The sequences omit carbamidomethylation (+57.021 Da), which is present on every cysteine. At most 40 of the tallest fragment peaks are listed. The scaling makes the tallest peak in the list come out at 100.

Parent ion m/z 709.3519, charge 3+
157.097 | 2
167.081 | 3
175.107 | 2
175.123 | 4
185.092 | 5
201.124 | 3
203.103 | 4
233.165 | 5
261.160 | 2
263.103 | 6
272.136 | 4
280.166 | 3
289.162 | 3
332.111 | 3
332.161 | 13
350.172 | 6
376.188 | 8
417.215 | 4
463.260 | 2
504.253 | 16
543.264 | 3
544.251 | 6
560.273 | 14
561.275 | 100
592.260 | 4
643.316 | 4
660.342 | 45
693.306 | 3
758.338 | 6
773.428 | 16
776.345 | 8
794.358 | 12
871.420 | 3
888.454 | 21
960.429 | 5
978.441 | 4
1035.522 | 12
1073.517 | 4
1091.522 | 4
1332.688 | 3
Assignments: 289.162 y2; 504.253 y4; 561.275 y5; 660.342 y6; 773.428 y7; 888.454 y8; 1035.522 y9; 1332.688 y12; 203.103 b2; 350.172 b3; 463.260 b4; 693.306 b6; 794.358 b7; 978.441 b9; 1091.522 b10; 272.136 y2-17; 543.264 y5-18; 544.251 y5-17; 643.316 y6-17; 871.420 y8-17; 185.092 b2-18; 332.161 b3-18; 560.273 b5-18; 776.345 b7-18; 960.429 b9-18; 1073.517 b10-18; 175.107 a2; 157.097 internal VG; 201.124 internal SL; 233.165 internal FI-28; 261.160 internal FI; 263.103 internal FD; 332.111 internal DDT; 376.188 internal FID
Top candidate: TTFIDDTPSLFDLVGSQNR - 99%
Modified residues: none; Molecular formula: C93H144N24O33; Theoretical neutral mass: 2125.0328 Da; Precursor mass error: +0.5 ppm; Explained intensity: 94%; Organism: Sordaria macrospora; Stretches of unproven order: P8-S9, S16-Q17, N18-R19

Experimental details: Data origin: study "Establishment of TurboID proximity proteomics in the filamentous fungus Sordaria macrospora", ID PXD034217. Source species: Sordaria macrospora. Experimental condition: material: mycelium; medium: Sordaria Westergaard's medium with 50 nM biotin and 40 mg/L arginine; time: 4 days growth; treatment: biotin boost 10 µM, 30 min; extract: biotin affinity purification (Strep-Tactin). The peptides result from digestion with trypsin. Note that the instrument was Q Exactive HF. Note that fragments of known charge are reported as if singly charged.